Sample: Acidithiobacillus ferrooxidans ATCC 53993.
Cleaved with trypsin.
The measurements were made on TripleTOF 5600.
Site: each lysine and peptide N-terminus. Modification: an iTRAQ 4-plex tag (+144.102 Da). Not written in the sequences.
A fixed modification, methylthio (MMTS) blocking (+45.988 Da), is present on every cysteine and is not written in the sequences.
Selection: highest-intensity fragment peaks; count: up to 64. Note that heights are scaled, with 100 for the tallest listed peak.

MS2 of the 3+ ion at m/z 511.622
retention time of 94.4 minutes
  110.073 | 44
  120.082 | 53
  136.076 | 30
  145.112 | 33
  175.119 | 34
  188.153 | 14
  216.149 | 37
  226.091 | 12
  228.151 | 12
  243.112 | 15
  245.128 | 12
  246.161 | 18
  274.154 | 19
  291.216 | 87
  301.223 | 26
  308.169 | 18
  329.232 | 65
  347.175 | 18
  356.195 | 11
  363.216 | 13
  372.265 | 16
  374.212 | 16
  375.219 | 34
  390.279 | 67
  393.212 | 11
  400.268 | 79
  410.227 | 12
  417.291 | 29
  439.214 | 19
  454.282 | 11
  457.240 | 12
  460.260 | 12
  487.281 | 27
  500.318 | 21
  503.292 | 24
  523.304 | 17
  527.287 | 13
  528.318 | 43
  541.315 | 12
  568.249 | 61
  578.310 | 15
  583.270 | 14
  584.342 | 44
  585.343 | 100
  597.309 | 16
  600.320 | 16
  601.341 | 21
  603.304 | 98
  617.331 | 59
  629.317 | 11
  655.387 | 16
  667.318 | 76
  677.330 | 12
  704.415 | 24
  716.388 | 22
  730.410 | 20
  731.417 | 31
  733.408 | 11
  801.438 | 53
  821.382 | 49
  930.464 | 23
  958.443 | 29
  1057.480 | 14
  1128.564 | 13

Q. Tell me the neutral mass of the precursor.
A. Taking the proton mass 1.00728 off the m/z and then multiplying by 3 gives 1531.844 Da.

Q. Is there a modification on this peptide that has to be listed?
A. No modifications to list.

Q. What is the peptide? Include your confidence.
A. ALAQGFALNQISR, probability 99%

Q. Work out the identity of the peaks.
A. Imm-F at 120.082, y1 at 175.119, a1 at 188.153, b1 at 216.149, y2-NH3 at 245.128, b2 at 329.232, b3 at 400.268, y4 at 503.292, b4 at 528.318, b5 at 585.343, y5-NH3 at 600.320, y5 at 617.331, y6 at 730.410

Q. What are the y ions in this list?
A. y1, y4, y5 and y6.

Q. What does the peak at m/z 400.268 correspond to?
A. m/z 400.268, ion b3, the first 3 residues (ALA), charge 1+.

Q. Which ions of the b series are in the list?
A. b1, b2, b3, b4 and b5.